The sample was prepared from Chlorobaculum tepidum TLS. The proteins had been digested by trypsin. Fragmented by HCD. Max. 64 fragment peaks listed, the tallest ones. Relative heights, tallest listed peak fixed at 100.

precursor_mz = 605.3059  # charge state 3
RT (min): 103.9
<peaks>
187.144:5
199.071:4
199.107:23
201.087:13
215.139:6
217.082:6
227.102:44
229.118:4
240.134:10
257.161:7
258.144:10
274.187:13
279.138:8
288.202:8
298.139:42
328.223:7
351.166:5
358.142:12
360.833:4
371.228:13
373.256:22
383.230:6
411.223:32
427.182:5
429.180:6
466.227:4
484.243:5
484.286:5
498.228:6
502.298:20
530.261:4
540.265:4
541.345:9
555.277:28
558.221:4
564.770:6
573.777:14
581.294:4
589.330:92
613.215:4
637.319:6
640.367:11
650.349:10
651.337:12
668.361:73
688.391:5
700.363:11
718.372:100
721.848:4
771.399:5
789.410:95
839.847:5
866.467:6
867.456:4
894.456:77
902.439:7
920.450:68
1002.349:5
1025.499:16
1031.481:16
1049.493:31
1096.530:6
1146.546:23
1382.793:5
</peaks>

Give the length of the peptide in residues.
Peptide length = 16 residues.

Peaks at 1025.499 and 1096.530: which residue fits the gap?
With a residue mass of 71.037, alanine (A) matches the gap of 71.031.

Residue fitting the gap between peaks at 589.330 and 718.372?
The two peaks differ by 129.042; this matches glutamate (E), residue mass 129.043.

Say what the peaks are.
718.372 is y6; 789.410 is y7; 589.330 is y5; 894.456 is b8; 668.361 is b6; 920.450 is y8; 227.102 is int. EP; 298.139 is int. EPA; 411.223 is int. PAEL; 1049.493 is y9; 555.277 is b5; 1146.546 is y10; 199.107 is int. EP-CO; 373.256 is y3; 502.298 is y4; 1025.499 is b9; 1031.481 is y9-H2O; 573.777 is y10^2; 274.187 is y2; 201.087 is int. AE; 651.337 is b6-NH3; 358.142 is int. PEM; 700.363 is y6-H2O; 640.367 is a6; 240.134 is b2-H2O; 650.349 is b6-H2O; 258.144 is b2; 902.439 is y8-H2O; 257.161 is y2-NH3; 429.180 is int. PEMA; 1096.530 is b10; 217.082 is int. ES; 866.467 is a8; 637.319 is int. PAELPE; 564.770 is y10-H2O^2; 427.182 is int. EPAE; 484.286 is y4-H2O; 771.399 is y7-H2O; 199.071 is int. ES-H2O; 558.221 is int. PEMAE; 721.848 is y13-NH3^2; 229.118 is int. EV

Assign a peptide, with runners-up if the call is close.
KEPAELPEMAESEVVR
Confidence: 0.99

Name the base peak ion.
The peak at m/z 718.372 comes from y6, that is, the last 6 residues (ESEVVR), charge 1+.

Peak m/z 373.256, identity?
The peak at m/z 373.256 belongs to y3, i.e. the last 3 residues (VVR), charge 1+.

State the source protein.
Probable glycine dehydrogenase (decarboxylating) subunit 2 (gcvPB, Q8KAN3), residues 40 to 55.

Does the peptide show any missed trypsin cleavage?
Count: 1. Location: after K1.